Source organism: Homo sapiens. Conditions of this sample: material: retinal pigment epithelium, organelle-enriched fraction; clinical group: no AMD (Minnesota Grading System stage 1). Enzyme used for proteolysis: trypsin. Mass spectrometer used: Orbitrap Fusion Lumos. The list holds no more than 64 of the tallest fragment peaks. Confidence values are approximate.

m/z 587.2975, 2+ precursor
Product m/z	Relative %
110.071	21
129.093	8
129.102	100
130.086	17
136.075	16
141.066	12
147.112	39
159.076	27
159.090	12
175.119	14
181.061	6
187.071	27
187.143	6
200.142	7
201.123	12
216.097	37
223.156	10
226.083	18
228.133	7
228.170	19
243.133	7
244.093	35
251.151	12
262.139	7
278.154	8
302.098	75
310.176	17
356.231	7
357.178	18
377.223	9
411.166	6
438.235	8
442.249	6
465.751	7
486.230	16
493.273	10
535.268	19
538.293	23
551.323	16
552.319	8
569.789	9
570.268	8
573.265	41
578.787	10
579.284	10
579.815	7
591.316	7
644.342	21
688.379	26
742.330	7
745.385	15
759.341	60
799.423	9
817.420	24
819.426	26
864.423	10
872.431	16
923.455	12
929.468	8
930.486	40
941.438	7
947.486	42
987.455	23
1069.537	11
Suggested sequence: NELEHLQYK
Certainty: 0.99
PTMs: none | Precursor mass error: -1.8 ppm | Share of listed intensity explained: 37% | Cleavages seen: 7 of 8 | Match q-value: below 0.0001 | Organism: Homo sapiens | Neutral mass: 1172.580 Da | Residues whose order the peaks leave open: N1-E2
Identified fragments: {"110.071": "H immonium", "129.102": "y1-H2O+", "130.086": "y1-NH3+", "136.075": "Y immonium", "147.112": "y1+", "216.097": "a2+", "226.083": "b2-H2O+", "244.093": "b2+", "310.176": "y2+", "357.178": "b3+", "438.235": "y3+", "465.751": "y7++", "493.273": "int. LEHL", "551.323": "y4+", "578.787": "prec-NH3++", "579.284": "prec-NH3++ iso1", "688.379": "y5+", "817.420": "y6+", "864.423": "b7+"}
Further peaks fit a co-eluting peptide: DADLWSSHDK [z=2] - b2+ 187.071, y2+ 262.139, b3+ 302.098, y4+ 486.230, y5+ 573.265, y6+ 759.341, y7+ 872.431, y8+ 987.455